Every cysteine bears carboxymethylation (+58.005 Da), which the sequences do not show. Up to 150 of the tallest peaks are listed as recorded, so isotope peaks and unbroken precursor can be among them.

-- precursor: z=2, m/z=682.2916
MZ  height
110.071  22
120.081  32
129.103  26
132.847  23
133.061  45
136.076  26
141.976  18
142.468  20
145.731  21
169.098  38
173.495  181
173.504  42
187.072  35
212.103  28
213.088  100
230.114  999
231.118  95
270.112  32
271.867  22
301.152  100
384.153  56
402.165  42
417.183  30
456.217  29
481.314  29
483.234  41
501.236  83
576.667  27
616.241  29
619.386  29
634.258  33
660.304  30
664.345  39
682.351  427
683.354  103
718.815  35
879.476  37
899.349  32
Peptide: DATNVGDEGGFAPN 0.90
PTMs: none
Chemical formula: C56H82N16O24
Calculated mass: 1362.5688 Da
Precursor error: -0.1 ppm
Bond coverage: 6 of 13
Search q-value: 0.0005
Specificity: one end was not made by the enzyme
Order taken from the database: D1-A2, T3-N4, G6-F11
Ions assigned:
ion	m/z
y1	133.061
y2	230.114
y3	301.152
b2	187.072
b4	402.165
b5	501.236
y2-H2O	212.103
y2-NH3	213.088
b3-H2O	270.112
b4-H2O	384.153
b10-NH3	899.349
int(AP)	169.098
F immonium	120.081
y2 M+1	231.118

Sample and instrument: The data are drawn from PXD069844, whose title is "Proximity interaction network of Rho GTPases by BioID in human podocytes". Organism(s): Homo sapiens. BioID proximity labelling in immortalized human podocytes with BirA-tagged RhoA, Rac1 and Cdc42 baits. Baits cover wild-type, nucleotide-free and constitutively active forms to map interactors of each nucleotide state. Proteolysis: trypsin. Recorded on Orbitrap Fusion.